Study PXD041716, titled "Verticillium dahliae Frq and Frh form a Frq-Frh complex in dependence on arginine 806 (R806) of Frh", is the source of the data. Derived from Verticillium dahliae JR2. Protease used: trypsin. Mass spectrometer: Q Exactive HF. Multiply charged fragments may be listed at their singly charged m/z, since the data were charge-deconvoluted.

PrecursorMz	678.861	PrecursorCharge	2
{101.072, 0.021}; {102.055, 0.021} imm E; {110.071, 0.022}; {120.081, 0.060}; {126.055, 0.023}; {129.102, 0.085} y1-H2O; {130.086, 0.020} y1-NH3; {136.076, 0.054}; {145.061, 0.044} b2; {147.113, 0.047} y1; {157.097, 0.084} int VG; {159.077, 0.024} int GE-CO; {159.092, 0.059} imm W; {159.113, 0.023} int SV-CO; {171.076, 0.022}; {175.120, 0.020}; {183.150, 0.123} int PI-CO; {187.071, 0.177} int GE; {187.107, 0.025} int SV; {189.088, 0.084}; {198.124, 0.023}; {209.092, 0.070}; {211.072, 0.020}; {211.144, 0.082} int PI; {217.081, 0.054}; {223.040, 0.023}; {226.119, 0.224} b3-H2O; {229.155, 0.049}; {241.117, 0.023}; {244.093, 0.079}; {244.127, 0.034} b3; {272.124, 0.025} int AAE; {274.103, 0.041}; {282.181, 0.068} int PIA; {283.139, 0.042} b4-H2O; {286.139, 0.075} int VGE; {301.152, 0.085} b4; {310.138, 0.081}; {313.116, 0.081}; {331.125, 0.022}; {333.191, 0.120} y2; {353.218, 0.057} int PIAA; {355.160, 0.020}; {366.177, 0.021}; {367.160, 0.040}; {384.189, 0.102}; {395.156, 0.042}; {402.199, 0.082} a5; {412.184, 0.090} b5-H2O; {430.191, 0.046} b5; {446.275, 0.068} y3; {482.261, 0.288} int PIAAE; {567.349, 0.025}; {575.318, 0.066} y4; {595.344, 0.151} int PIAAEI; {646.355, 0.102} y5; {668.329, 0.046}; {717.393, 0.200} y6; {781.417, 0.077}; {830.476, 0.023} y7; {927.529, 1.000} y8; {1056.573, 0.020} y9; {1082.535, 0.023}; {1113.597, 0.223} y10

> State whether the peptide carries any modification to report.
No reportable modification.

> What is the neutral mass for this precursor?
A neutral mass of 1355.707 Da follows from (m/z − 1.00728) × 2.

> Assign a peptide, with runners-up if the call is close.
GSVGEPIAAEIWK
How sure: 0.99

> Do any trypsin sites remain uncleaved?
None present.